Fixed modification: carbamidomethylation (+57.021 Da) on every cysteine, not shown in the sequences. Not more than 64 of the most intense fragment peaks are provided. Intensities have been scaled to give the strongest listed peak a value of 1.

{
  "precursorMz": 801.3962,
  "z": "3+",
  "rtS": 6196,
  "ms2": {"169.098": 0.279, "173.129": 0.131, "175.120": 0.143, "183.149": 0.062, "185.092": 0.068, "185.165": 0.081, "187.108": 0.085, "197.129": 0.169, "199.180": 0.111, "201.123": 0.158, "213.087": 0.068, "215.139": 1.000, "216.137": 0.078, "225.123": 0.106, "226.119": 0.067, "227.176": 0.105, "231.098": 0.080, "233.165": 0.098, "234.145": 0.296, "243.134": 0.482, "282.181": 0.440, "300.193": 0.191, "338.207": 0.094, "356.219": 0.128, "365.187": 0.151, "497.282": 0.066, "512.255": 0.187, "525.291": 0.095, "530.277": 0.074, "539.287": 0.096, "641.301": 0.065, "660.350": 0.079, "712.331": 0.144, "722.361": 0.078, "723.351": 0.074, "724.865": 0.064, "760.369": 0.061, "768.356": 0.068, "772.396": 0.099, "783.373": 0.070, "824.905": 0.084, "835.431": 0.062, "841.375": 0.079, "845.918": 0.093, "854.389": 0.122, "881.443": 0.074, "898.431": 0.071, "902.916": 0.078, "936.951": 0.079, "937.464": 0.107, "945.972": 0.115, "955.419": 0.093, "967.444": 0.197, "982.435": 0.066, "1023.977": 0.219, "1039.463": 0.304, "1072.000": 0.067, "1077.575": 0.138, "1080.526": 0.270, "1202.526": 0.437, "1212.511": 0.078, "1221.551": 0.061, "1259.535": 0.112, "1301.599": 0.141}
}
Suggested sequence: EILLEERGHLEQNEAEFMSK (confidence 99%)
Molecular formula: C103H164N28O36S
Theoretical neutral mass: 2401.1584 Da
Mass error: +3.5 ppm
Explained intensity: 55%
Backbone bonds with an ion: 14 of 19
Species: Caenorhabditis elegans
Stretches of unproven order: E1-I2, E6-H9, S19-K20
Fragment annotation: 215.139 a2; 243.134 b2; 234.145 y2; 1080.526 y18^2+; 1023.977 y17^2+; 967.444 y16^2+; 512.255 y4; 365.187 y3; 712.331 y6; 1077.575 b9; 356.219 b3; 945.972 b16^2+; 199.180 int. IL-CO; 937.464 b16-NH3^2+; 225.123 b2-H2O; 227.176 int. IL; 772.396 b13-H2O^2+; 539.287 b9^2+; 338.207 b3-H2O; 845.918 b14^2+; 955.419 y8; 936.951 b16-H2O^2+; 660.350 b11^2+; 841.375 y7; 1212.511 y10; 216.137 y2-H2O; 902.916 y15^2+; 881.443 b15^2+; 530.277 b9-H2O^2+; 1072.000 y18-NH3^2+; 641.301 y5

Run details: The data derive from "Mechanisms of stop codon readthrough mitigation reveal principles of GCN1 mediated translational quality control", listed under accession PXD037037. Species in the dataset: Caenorhabditis elegans and Homo sapiens. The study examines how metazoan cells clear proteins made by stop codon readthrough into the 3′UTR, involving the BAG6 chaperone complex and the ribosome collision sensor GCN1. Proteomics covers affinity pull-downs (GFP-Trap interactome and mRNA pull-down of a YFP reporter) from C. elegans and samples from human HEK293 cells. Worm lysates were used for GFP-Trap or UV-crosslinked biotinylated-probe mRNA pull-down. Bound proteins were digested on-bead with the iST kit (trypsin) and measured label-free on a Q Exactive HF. The proteins had been digested by trypsin. Instrument and fragmentation method: Q Exactive HF, HCD.